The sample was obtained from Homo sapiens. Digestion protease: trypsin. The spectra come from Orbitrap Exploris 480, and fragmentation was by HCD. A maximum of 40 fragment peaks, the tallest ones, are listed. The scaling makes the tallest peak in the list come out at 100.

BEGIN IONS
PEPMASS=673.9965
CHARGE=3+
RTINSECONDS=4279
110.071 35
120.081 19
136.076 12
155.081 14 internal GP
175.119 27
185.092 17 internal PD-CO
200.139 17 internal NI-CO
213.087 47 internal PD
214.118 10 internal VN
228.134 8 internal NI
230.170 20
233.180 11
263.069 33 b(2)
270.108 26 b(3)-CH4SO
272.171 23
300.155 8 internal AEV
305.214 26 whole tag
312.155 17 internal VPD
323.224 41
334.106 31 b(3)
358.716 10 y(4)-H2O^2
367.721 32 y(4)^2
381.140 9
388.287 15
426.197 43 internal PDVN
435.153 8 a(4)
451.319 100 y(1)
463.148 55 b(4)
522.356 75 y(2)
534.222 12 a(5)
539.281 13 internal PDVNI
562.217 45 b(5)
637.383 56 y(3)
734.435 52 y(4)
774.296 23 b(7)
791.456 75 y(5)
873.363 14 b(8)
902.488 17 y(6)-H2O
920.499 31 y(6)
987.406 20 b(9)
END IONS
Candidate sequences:
  M[+15.9949]DAEVPDVNIEGPDAK[+304.2071] (almost certain, 99%)
PTMs: oxidation on M1 and a TMTpro tag on K16; Molecular formula: C79[13C]7H139N19[15N]2O32S; Calculated monoisotopic mass: 2018.9791 Da; Precursor error: -5.7 ppm; Bond coverage: 13 of 15; From protein: Neuroblast differentiation-associated protein AHNAK (AHNAK, Q09666); Protein positions: 1418-1433; Observed mass: 2018.968 Da